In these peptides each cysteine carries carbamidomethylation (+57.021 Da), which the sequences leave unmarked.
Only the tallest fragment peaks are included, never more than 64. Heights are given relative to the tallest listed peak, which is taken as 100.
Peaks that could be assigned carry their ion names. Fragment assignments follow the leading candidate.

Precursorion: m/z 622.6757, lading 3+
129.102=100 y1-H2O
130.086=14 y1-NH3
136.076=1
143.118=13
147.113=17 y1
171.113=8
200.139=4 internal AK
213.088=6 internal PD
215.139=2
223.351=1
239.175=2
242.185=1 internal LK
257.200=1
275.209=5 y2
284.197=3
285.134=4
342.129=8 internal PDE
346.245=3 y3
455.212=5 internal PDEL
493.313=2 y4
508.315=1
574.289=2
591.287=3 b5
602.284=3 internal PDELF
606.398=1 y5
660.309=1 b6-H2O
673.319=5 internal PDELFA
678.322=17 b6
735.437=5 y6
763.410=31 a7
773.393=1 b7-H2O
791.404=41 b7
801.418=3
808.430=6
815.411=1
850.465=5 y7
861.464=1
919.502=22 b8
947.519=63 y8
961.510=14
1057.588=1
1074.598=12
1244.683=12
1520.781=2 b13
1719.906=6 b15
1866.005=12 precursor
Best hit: RFETGSLKPDELFAKK
Assignment confidence: 0.99
Calculated monoisotopic mass: 1865.0047 Da
Mass error: +0.3 ppm
Matched intensity: 81%
Bonds covered: 11 of 15
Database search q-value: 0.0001
Protein match: Putative transcriptional regulator (NVIE_018310, A0A060HRE1)
Location: 105-120
Species: Nitrososphaera viennensis
Precursor neutral mass: 1865.005 Da
Order not fixed by the main ion series: R1-G5

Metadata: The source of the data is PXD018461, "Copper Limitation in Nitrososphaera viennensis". Derived from Nitrososphaera viennensis EN76. Proteolysis: trypsin. These spectra were measured on Q Exactive Plus. The peak lists were processed by MaxQuant, which moves fragments of known charge to their 1+ m/z.